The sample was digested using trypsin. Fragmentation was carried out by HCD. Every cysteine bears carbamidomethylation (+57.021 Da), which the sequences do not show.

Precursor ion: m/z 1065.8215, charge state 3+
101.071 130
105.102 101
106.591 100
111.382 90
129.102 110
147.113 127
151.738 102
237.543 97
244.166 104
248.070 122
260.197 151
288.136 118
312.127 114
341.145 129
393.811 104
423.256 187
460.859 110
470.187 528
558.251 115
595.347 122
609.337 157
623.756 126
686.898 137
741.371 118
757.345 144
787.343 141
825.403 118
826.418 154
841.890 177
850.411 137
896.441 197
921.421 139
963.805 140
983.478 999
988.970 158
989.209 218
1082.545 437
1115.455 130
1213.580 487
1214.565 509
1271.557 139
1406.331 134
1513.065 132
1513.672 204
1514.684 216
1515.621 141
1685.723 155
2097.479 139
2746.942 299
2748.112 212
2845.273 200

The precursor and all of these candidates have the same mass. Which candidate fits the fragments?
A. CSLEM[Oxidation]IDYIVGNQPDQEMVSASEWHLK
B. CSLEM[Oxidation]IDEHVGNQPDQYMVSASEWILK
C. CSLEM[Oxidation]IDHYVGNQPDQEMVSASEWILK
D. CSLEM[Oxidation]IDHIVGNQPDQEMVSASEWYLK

Answer D: CSLEM[Oxidation]IDHIVGNQPDQEMVSASEWYLK.

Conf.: 0.99
Peaks accounted for: 147.113: y1; 260.197: y2; 423.256: y3; 609.337: y4; 825.403: y6; 896.441: y7; 983.478: y8; 1082.545: y9; 1213.580: y10; 841.890: y14++; 248.070: b2; 558.251: b9++; 1214.565: b10; 1271.557: b11; 1513.672: b13; 757.345: b13++; 129.102: y1-H2O; 341.145: internal-QPD; 470.187: internal-PDQE; 101.071: Q immonium; 1514.684: b13 13C